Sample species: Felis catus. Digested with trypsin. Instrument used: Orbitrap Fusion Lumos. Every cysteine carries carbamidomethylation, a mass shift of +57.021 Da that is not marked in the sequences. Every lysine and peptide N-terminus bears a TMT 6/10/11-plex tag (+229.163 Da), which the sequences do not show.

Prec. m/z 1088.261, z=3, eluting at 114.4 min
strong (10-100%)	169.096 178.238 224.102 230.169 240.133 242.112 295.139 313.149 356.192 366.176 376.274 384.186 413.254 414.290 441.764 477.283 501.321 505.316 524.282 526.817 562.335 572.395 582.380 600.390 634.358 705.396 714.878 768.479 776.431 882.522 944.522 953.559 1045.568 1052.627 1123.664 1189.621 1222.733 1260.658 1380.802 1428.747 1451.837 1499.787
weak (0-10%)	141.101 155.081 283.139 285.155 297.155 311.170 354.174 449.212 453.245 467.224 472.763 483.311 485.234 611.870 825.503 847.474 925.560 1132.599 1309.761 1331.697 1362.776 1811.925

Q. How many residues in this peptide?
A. It contains 33 residues.

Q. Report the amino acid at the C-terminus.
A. Lysine, symbol K.

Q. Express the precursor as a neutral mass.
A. Mass (neutral) 3261.761 Da, computed as (m/z − 1.00728) × 3.

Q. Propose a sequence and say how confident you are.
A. LASVPAGGAVAVSAAPGSAAPAAGSTPAAAEEK [99%]

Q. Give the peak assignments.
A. 141.101 -> PA-CO internal; 155.081 -> PG internal; 169.096 -> PA internal; 224.102 -> PGS-H2O internal; 230.169 -> cleaved tag; 240.133 -> AAP internal; 242.112 -> PGS internal; 283.139 -> PAGG internal; 285.155 -> GGAV internal; 297.155 -> AAPG internal; 311.170 -> AAPA internal; 313.149 -> APGS internal; 354.174 -> PAGGA internal; 376.274 -> y1; 384.186 -> PGSAA internal; 414.290 -> b2; 453.245 -> PAGGAV internal; 472.763 -> y7++; 483.311 -> b3-H2O; 485.234 -> PAAGST internal; 501.321 -> b3; 505.316 -> y2; 572.395 -> a4; 582.380 -> b4-H2O; 600.390 -> b4; 634.358 -> y3; 705.396 -> y4; 714.878 -> y13++; 768.479 -> b6; 776.431 -> y5; 825.503 -> b7; 847.474 -> y6; 882.522 -> b8; 925.560 -> a9; 944.522 -> y7; 953.559 -> b9; 1045.568 -> y8; 1052.627 -> b10; 1123.664 -> b11; 1132.599 -> y9; 1189.621 -> y10; 1222.733 -> b12; 1260.658 -> y11; 1309.761 -> b13; 1331.697 -> y12; 1380.802 -> b14; 1428.747 -> y13; 1451.837 -> b15; 1499.787 -> y14; 1811.925 -> y18

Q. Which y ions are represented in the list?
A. y1, y2, y3, y4, y5, y6, y7, y8, y9, y10, y11, y12, y13, y14 and y18.